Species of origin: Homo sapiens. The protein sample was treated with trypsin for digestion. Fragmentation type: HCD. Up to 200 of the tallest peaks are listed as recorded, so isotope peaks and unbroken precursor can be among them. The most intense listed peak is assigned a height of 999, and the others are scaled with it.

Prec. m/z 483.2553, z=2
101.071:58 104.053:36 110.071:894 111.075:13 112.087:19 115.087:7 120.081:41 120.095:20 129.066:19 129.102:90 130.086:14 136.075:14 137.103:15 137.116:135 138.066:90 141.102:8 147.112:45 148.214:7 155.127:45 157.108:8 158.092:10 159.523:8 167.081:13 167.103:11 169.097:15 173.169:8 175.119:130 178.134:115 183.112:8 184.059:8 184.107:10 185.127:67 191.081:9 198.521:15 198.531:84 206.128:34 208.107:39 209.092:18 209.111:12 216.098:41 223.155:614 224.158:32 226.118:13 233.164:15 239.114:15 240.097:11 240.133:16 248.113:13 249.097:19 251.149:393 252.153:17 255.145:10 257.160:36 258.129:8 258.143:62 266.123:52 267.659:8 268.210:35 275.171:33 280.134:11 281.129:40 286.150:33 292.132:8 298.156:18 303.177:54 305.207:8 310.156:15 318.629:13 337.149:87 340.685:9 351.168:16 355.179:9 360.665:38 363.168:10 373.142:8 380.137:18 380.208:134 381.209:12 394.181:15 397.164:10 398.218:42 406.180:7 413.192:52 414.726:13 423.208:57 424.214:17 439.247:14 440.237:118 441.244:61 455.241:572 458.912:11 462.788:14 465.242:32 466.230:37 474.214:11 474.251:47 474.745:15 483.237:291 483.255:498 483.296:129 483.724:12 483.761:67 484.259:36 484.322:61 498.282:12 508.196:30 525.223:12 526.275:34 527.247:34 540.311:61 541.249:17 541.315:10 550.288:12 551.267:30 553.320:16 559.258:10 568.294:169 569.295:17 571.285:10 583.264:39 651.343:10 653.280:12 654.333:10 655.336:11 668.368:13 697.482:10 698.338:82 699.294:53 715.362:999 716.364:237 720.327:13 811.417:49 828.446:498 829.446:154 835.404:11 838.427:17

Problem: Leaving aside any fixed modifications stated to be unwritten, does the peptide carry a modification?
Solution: No, there is none to report.

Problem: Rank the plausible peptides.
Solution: {"HLFQHQR": "secure, 99%"}

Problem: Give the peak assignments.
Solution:
101.071	Q immonium
110.071	H immonium
111.075	H immonium isotope
112.087	R-NH3 immonium
120.081	F immonium
157.108	y1-H2O
158.092	y1-NH3
175.119	y1
223.155	a2
224.158	a2 isotope
251.149	b2
252.153	b2 isotope
266.123	internal-QH
286.150	y2-NH3
303.177	y2
380.208	b3-H2O
381.209	b3-H2O isotope
394.181	internal-QHQ
398.218	b3
413.192	internal-FQH
414.726	y6++
423.208	y3-NH3
424.214	y3-NH3 isotope
440.237	y3
441.244	y3 isotope
474.251	p-H2O++
474.745	p-NH3++
483.255	p++
483.761	p++ isotope
484.259	p++ 2nd isotope
498.282	a4
526.275	b4
541.249	internal-FQHQ
551.267	y4-NH3
568.294	y4
569.295	y4 isotope
698.338	y5-NH3
715.362	y5
716.364	y5 isotope
811.417	y6-NH3
828.446	y6
829.446	y6 isotope

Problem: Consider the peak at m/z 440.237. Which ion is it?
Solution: The identity of the m/z 440.237 peak is y3: the last 3 residues (HQR), charge 1+.

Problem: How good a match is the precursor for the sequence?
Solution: Taking 483.2568 as the calculated m/z, the error equals -3.2 ppm.

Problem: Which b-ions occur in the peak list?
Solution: b2, b3 and b4.

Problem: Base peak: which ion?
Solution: Ion y5 is the peak at m/z 715.362: the last 5 residues (FQHQR), charge 1+.